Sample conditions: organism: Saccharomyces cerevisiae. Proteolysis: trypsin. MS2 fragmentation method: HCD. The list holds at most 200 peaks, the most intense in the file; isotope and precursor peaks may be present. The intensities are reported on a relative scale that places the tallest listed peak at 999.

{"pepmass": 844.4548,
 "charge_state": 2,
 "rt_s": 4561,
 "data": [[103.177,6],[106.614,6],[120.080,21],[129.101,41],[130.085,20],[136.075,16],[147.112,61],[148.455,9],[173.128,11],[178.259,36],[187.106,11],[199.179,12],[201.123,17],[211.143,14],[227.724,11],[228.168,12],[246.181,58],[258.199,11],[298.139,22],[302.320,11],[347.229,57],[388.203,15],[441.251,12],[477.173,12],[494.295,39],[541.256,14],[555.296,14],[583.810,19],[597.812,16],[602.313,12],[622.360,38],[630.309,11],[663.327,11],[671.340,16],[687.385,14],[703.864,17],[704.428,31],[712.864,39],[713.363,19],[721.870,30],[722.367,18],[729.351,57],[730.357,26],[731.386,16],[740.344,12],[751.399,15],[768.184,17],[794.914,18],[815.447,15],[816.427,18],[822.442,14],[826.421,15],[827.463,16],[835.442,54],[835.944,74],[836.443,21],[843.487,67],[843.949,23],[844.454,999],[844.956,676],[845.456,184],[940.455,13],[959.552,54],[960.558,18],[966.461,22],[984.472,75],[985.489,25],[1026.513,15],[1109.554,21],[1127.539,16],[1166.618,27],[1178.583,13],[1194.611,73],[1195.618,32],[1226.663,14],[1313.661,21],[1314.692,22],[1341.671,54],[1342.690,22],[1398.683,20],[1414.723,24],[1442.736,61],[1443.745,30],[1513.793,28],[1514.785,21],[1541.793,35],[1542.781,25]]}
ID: VSEEQRPGTPLFTVK (99%)
Mods: none
Calculated monoisotopic mass: 1686.8941 Da
Mass error: +0.6 ppm
Observed mass: 1686.895 Da
Cleavage: one end was not made by the enzyme
Order taken from the database: Q5-R6, P7-T9
Interpreted peaks: Imm-F (120.080), y1-H2O (129.101), y1-NH3 (130.085), y1 (147.112), TV-CO internal (173.128), b2 (187.106), TV internal (201.123), PL internal (211.143), y2-H2O (228.168), y2 (246.181), b3-H2O (298.139), y3 (347.229), y4 (494.295), b10²⁺ (541.256), b11²⁺ (597.812), y11²⁺ (622.360), b12²⁺ (671.340), y6 (704.428), b13-H2O²⁺ (712.864), b13-H2O²⁺ M+1 (713.363), b13²⁺ (721.870), b13²⁺ M+1 (722.367), b6 (729.351), b6 M+1 (730.357), y13²⁺ (751.399), y14²⁺ (794.914), precursor-H2O²⁺ (835.442), precursor-NH3²⁺ (835.944), precursor-NH3²⁺ M+1 (836.443), precursor²⁺ (844.454), precursor²⁺ M+1 (844.956), precursor²⁺ M+2 (845.456), y9 (959.552), y9 M+1 (960.558), b9-H2O (966.461), b9 (984.472), a11 (1166.618), b11 (1194.611), b11 M+1 (1195.618), y11-NH3 (1226.663), b12 (1341.671), a13 (1414.723), b13 (1442.736), b13 M+1 (1443.745), a14 (1513.793), a14 M+1 (1514.785), b14 (1541.793)